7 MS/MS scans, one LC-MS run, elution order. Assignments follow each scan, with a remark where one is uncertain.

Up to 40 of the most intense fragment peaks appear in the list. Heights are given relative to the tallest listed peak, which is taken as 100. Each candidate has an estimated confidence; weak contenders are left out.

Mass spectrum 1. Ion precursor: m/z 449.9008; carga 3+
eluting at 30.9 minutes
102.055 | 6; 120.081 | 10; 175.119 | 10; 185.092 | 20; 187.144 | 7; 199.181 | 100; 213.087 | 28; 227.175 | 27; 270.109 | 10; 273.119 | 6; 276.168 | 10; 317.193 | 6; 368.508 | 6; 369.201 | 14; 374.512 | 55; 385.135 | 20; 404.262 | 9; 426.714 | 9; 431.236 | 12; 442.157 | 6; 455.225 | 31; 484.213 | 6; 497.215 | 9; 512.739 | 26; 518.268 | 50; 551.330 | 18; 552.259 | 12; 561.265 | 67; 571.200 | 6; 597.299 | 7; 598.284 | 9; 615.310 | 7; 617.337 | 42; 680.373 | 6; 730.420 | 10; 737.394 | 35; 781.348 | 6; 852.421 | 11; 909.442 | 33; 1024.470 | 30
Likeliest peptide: LLPDGN(deam)GEFTRK
Certainty: firm, 99%
Runners-up: -
Fragment ions:
102.055 | 6 <immonium E>; 120.081 | 10 <immonium F>; 175.119 | 10 <?>; 185.092 | 20 <int PD-CO>; 187.144 | 7 <?>; 199.181 | 100 <a2>; 213.087 | 28 <int PD>; 227.175 | 27 <b2>; 270.109 | 10 <int PDG>; 273.119 | 6 <?>; 276.168 | 10 <y4++>; 317.193 | 6 <?>; 368.508 | 6 <?>; 369.201 | 14 <y6++>; 374.512 | 55 <y10+++>; 385.135 | 20 <int PDGN(deam)>; 404.262 | 9 <y3>; 426.714 | 9 <y7++>; 431.236 | 12 <?>; 442.157 | 6 <int PDGN(deam)G>; 455.225 | 31 <y8++>; 484.213 | 6 <?>; 497.215 | 9 <?>; 512.739 | 26 <y9++>; 518.268 | 50 <?>; 551.330 | 18 <y4>; 552.259 | 12 <y10-H2O++>; 561.265 | 67 <y10++>; 571.200 | 6 <int PDGN(deam)GE>; 597.299 | 7 <?>; 598.284 | 9 <?>; 615.310 | 7 <?>; 617.337 | 42 <?>; 680.373 | 6 <y5>; 730.420 | 10 <?>; 737.394 | 35 <y6>; 781.348 | 6 <?>; 852.421 | 11 <y7>; 909.442 | 33 <y8>; 1024.470 | 30 <y9>

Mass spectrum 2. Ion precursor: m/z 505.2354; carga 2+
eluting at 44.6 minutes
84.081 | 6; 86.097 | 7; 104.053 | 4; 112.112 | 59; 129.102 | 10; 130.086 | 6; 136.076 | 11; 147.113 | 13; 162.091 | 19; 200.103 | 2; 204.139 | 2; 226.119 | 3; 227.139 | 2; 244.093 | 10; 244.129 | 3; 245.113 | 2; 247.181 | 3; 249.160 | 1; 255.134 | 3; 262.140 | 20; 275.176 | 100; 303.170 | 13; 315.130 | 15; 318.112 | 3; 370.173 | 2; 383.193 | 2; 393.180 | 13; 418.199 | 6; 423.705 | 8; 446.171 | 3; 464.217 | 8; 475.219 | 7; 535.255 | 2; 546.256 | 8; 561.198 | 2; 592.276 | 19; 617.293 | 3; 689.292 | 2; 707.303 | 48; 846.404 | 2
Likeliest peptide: unidentified

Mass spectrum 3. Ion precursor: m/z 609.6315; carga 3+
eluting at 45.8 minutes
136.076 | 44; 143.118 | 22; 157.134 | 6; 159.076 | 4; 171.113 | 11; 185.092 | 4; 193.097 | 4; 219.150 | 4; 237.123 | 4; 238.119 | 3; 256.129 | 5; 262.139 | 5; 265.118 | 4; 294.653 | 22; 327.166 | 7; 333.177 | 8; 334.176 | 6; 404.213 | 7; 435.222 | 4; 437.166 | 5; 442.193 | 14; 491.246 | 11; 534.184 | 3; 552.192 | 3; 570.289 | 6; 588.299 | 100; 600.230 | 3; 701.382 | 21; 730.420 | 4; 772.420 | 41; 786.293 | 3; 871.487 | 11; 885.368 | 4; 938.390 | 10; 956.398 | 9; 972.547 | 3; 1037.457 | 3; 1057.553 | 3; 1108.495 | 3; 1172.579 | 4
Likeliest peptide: GLYTGYDN(deam)AVALPSAADK
Certainty: firm, 99%
Runners-up: -
Fragment ions:
136.076 | 44 <immonium Y>; 143.118 | 22 <a2>; 157.134 | 6 <?>; 159.076 | 4 <int TG>; 171.113 | 11 <b2>; 185.092 | 4 <int PS>; 193.097 | 4 <?>; 219.150 | 4 <?>; 237.123 | 4 <y5-H2O++>; 238.119 | 3 <int PSA-H2O>; 256.129 | 5 <int PSA>; 262.139 | 5 <y2>; 265.118 | 4 <int YT>; 294.653 | 22 <y6++>; 327.166 | 7 <int PSAA>; 333.177 | 8 <y3>; 334.176 | 6 <b3>; 404.213 | 7 <y4>; 435.222 | 4 <b4>; 437.166 | 5 <int TGYD>; 442.193 | 14 <int PSAAD>; 491.246 | 11 <y5>; 534.184 | 3 <?>; 552.192 | 3 <?>; 570.289 | 6 <y6-H2O>; 588.299 | 100 <y6>; 600.230 | 3 <?>; 701.382 | 21 <y7>; 730.420 | 4 <?>; 772.420 | 41 <y8>; 786.293 | 3 <?>; 871.487 | 11 <y9>; 885.368 | 4 <b8>; 938.390 | 10 <b9-H2O>; 956.398 | 9 <b9>; 972.547 | 3 <?>; 1037.457 | 3 <b10-H2O>; 1057.553 | 3 <y11>; 1108.495 | 3 <b11-H2O>; 1172.579 | 4 <y12>

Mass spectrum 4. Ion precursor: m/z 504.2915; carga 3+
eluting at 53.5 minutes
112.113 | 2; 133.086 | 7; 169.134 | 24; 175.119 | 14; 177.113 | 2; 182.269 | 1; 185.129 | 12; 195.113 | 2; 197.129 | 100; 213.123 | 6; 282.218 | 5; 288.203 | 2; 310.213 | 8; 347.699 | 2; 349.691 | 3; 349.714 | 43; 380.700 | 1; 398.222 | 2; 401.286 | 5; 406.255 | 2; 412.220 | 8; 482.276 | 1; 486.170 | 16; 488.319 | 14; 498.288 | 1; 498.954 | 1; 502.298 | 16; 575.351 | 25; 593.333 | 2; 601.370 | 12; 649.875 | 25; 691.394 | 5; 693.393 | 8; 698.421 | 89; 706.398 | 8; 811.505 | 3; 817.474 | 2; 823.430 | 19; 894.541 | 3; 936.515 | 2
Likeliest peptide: (+26)-VSIRPDEISSIIR
Certainty: fair, 80%
Runners-up: -
Fragment ions:
112.113 | 2 <?>; 133.086 | 7 <?>; 169.134 | 24 <?>; 175.119 | 14 <y1>; 177.113 | 2 <?>; 182.269 | 1 <?>; 185.129 | 12 <a2>; 195.113 | 2 <b2-H2O>; 197.129 | 100 <?>; 213.123 | 6 <b2>; 282.218 | 5 <?>; 288.203 | 2 <y2>; 310.213 | 8 <?>; 347.699 | 2 <b6++>; 349.691 | 3 <?>; 349.714 | 43 <?>; 380.700 | 1 <?>; 398.222 | 2 <?>; 401.286 | 5 <y3>; 406.255 | 2 <?>; 412.220 | 8 <b7++>; 482.276 | 1 <int IRPD>; 486.170 | 16 <?>; 488.319 | 14 <y4>; 498.288 | 1 <precursor-H2O+++>; 498.954 | 1 <?>; 502.298 | 16 <?>; 575.351 | 25 <y5>; 593.333 | 2 <y10++>; 601.370 | 12 <?>; 649.875 | 25 <y11++>; 691.394 | 5 <?>; 693.393 | 8 <y12++>; 698.421 | 89 <?>; 706.398 | 8 <?>; 811.505 | 3 <?>; 817.474 | 2 <y7>; 823.430 | 19 <b7>; 894.541 | 3 <?>; 936.515 | 2 <b8>

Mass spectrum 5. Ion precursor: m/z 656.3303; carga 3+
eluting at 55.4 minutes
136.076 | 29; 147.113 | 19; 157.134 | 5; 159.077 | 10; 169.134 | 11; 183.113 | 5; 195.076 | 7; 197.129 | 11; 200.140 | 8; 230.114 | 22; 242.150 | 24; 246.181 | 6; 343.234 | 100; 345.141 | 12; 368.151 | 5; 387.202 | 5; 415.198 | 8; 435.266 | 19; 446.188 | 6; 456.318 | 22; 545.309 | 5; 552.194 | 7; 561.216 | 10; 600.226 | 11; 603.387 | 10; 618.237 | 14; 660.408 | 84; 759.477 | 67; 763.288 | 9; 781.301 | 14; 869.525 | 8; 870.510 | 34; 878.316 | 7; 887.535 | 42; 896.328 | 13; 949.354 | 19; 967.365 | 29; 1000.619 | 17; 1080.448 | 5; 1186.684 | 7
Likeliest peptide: TQDTDGYN(deam)AIQVGFLPVK
Certainty: firm, 99%
Runners-up: -
Fragment ions:
136.076 | 29 <immonium Y>; 147.113 | 19 <y1>; 157.134 | 5 <?>; 159.077 | 10 <?>; 169.134 | 11 <int PV-CO>; 183.113 | 5 <?>; 195.076 | 7 <?>; 197.129 | 11 <int PV>; 200.140 | 8 <?>; 230.114 | 22 <b2>; 242.150 | 24 <int IQ>; 246.181 | 6 <y2>; 343.234 | 100 <y3>; 345.141 | 12 <b3>; 368.151 | 5 <?>; 387.202 | 5 <?>; 415.198 | 8 <?>; 435.266 | 19 <?>; 446.188 | 6 <b4>; 456.318 | 22 <y4>; 545.309 | 5 <?>; 552.194 | 7 <?>; 561.216 | 10 <b5>; 600.226 | 11 <b6-H2O>; 603.387 | 10 <y5>; 618.237 | 14 <b6>; 660.408 | 84 <y6>; 759.477 | 67 <y7>; 763.288 | 9 <b7-H2O>; 781.301 | 14 <b7>; 869.525 | 8 <?>; 870.510 | 34 <y8-NH3>; 878.316 | 7 <b8-H2O>; 887.535 | 42 <y8>; 896.328 | 13 <b8>; 949.354 | 19 <b9-H2O>; 967.365 | 29 <b9>; 1000.619 | 17 <y9>; 1080.448 | 5 <b10>; 1186.684 | 7 <y11>

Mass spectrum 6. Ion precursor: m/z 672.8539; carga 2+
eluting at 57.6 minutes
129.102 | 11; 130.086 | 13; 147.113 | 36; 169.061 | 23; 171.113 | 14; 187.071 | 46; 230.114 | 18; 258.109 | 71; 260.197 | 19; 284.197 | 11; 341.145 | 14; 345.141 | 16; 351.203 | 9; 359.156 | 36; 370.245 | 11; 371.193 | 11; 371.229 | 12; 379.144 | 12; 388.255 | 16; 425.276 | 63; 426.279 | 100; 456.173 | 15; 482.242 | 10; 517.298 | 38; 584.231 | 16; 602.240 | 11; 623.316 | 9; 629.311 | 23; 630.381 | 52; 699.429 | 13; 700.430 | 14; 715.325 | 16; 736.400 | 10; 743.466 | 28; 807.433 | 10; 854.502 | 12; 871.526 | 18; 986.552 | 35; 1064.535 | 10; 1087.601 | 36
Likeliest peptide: (fo)-SAATDQILEQLK
Certainty: good, 85%
Runners-up: S(fo)AATDQILEQLK (speculative, 5%)
Fragment ions for the leading candidate:
129.102 | 11 <y1-H2O>; 130.086 | 13 <y1-NH3>; 147.113 | 36 <y1>; 169.061 | 23 <b2-H2O>; 171.113 | 14 <?>; 187.071 | 46 <b2>; 230.114 | 18 <a3>; 258.109 | 71 <b3>; 260.197 | 19 <y2>; 284.197 | 11 <?>; 341.145 | 14 <b4-H2O>; 345.141 | 16 <int TDQ>; 351.203 | 9 <?>; 359.156 | 36 <b4>; 370.245 | 11 <y3-H2O>; 371.193 | 11 <int LEQ>; 371.229 | 12 <y3-NH3>; 379.144 | 12 <?>; 388.255 | 16 <y3>; 425.276 | 63 <?>; 426.279 | 100 <?>; 456.173 | 15 <b5-H2O>; 482.242 | 10 <?>; 517.298 | 38 <y4>; 584.231 | 16 <b6-H2O>; 602.240 | 11 <b6>; 623.316 | 9 <?>; 629.311 | 23 <?>; 630.381 | 52 <y5>; 699.429 | 13 <?>; 700.430 | 14 <?>; 715.325 | 16 <b7>; 736.400 | 10 <?>; 743.466 | 28 <y6>; 807.433 | 10 <?>; 854.502 | 12 <y7-NH3>; 871.526 | 18 <y7>; 986.552 | 35 <y8>; 1064.535 | 10 <?>; 1087.601 | 36 <y9>

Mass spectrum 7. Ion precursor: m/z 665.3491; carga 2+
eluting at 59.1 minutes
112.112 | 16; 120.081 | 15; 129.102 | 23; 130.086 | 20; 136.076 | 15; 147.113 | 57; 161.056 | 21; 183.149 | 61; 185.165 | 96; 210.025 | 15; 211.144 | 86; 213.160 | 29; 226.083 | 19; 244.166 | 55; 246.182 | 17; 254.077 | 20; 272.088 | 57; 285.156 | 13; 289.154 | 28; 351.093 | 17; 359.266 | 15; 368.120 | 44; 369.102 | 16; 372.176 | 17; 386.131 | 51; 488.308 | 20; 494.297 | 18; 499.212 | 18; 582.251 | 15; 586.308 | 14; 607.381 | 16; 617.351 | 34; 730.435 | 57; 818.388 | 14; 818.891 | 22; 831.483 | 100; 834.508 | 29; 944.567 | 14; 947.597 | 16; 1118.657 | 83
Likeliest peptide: (fo)-DQNLTIEELVK
Certainty: fair, 80%
Runners-up: -
Fragment ions:
112.112 | 16 <?>; 120.081 | 15 <?>; 129.102 | 23 <y1-H2O>; 130.086 | 20 <y1-NH3>; 136.076 | 15 <?>; 147.113 | 57 <y1>; 161.056 | 21 <?>; 183.149 | 61 <?>; 185.165 | 96 <int LV-CO>; 210.025 | 15 <?>; 211.144 | 86 <?>; 213.160 | 29 <int LV>; 226.083 | 19 <?>; 244.166 | 55 <?>; 246.182 | 17 <y2>; 254.077 | 20 <b2-H2O>; 272.088 | 57 <b2>; 285.156 | 13 <?>; 289.154 | 28 <?>; 351.093 | 17 <?>; 359.266 | 15 <y3>; 368.120 | 44 <b3-H2O>; 369.102 | 16 <b3-NH3>; 372.176 | 17 <int IEE>; 386.131 | 51 <b3>; 488.308 | 20 <y4>; 494.297 | 18 <?>; 499.212 | 18 <b4>; 582.251 | 15 <b5-H2O>; 586.308 | 14 <?>; 607.381 | 16 <?>; 617.351 | 34 <y5>; 730.435 | 57 <y6>; 818.388 | 14 <?>; 818.891 | 22 <?>; 831.483 | 100 <y7>; 834.508 | 29 <?>; 944.567 | 14 <y8>; 947.597 | 16 <?>; 1118.657 | 83 <?>

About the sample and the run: The sample was taken from Synechocystis sp. PCC 6803 substr. GT-I. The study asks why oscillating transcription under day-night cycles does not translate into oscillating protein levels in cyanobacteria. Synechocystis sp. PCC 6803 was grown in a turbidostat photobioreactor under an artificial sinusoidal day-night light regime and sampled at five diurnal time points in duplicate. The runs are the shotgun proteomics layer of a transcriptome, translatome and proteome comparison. The sample: strain: PCC 6803 substrain GT-I; material: cells; medium: BG-11; setting: turbidostat photobioreactor, artificial day-night light regime, 7% CO2. The proteins had been digested by trypsin. The measurements used Q Exactive HF as the mass spectrometer and HCD for fragmentation.